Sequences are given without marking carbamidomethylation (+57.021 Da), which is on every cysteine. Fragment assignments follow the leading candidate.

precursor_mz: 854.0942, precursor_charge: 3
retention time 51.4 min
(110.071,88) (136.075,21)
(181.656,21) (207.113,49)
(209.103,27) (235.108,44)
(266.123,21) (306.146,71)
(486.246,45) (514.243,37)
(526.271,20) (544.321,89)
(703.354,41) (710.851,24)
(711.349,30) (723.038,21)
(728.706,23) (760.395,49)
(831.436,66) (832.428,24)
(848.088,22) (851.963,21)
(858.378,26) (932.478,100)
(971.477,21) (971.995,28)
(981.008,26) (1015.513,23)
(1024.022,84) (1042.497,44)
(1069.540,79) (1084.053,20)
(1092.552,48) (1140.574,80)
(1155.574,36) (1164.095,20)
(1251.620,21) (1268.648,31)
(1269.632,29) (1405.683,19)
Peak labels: 544.321 is y5+, 760.395 is y7+ +TD, 831.436 is y8+ +A, 932.478 is y9+ +T, 1069.540 is y10+ +H, 1140.574 is y11+ +A, 1268.648 is y12+ +Q, 1405.683 is y13+ +H, 703.354 is y13++, 851.963 is y16++ +IAL, 1024.022 is y19++ +SQE, 1092.552 is y20++ +H, 235.108 is b2+ +AY, 306.146 is b3+ +A, 514.243 is b5+ +AH, 858.378 is b8+ +SQE, 1042.497 is b10+ +IA, 1155.574 is b11+ +L, 710.851 is b13++ +HQ, 526.271 is y10-H2O++, 1251.620 is y12-NH3+, 971.995 is y18-NH3++, 1015.513 is y19-NH3++, 1084.053 is y20-NH3++, 207.113 is a2+, 486.246 is a5+, 848.088 is parent-H2O+++, 209.103 is internal AH, 266.123 is internal HQ, 110.071 is imm. H, 136.075 is imm. Y, 711.349 is b13++ isotope
Suggested sequence: AYAAHSQEIALHQAHTATDAAVQR
Probability: 99%
Modifications: none
Bond coverage: 14 of 23
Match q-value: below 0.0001
From protein: ESX-1 secretion-associated protein EspK (espK, P9WJC1)
Position in protein: 682-705
Residues the ladder does not order: A1-Y2, S6-E8, I9-A10, T18-D19, A20-R24

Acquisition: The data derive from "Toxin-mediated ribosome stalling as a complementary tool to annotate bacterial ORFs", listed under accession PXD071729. The sample is from Mycobacterium tuberculosis H37Rv. Enzymatic digestion was performed using trypsin. Instrument for these spectra: Orbitrap Eclipse.